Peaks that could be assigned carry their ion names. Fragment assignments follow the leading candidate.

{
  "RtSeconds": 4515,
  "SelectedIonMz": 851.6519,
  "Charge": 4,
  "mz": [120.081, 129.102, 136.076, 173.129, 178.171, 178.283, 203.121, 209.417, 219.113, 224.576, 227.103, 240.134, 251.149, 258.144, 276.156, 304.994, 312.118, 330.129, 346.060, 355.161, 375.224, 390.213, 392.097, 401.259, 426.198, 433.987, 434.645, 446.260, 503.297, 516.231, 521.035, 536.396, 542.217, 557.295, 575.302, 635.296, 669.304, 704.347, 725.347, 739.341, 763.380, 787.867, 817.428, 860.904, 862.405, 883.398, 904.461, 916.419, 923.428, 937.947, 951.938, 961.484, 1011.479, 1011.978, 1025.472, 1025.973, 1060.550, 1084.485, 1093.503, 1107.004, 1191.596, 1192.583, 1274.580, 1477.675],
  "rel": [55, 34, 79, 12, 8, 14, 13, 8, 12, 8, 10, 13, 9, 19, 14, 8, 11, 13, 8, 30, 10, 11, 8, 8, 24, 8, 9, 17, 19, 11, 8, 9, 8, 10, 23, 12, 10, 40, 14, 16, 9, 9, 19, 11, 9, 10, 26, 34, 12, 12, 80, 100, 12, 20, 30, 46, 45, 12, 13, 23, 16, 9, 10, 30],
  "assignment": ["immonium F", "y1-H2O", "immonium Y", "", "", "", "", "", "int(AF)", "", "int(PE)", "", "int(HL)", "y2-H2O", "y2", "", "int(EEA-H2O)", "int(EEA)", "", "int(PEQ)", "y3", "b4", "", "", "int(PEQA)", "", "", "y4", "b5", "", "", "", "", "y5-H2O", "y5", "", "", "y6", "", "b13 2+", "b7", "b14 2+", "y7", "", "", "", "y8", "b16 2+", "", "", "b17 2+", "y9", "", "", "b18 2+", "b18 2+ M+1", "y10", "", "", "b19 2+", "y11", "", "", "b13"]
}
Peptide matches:
1. GFKGIMEGEYDHLPEQAFYMVGSIEEAVEK, 0.99
Modified residues: none | Bond coverage: 18 of 29 | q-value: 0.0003 | Protein's organism: Escherichia coli

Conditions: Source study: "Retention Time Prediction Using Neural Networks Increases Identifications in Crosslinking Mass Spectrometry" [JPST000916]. Species of origin: Escherichia coli. The study develops a neural network (xiRT) to predict chromatographic retention times of crosslinked peptides and uses them to rescore crosslink identifications. Data come from a DSS-crosslinked E. coli lysate separated by SEC, SCX, hSAX and reversed-phase chromatography, and from a crosslinked Fanconi anaemia monoubiquitin ligase complex separated by SCX and reversed phase. Sample details: material: Fanconi anaemia monoubiquitin ligase complex; extract: SCX fractionation; fraction: SCX 25 to 28. Enzymatic digestion was performed using trypsin. Acquired on Q Exactive.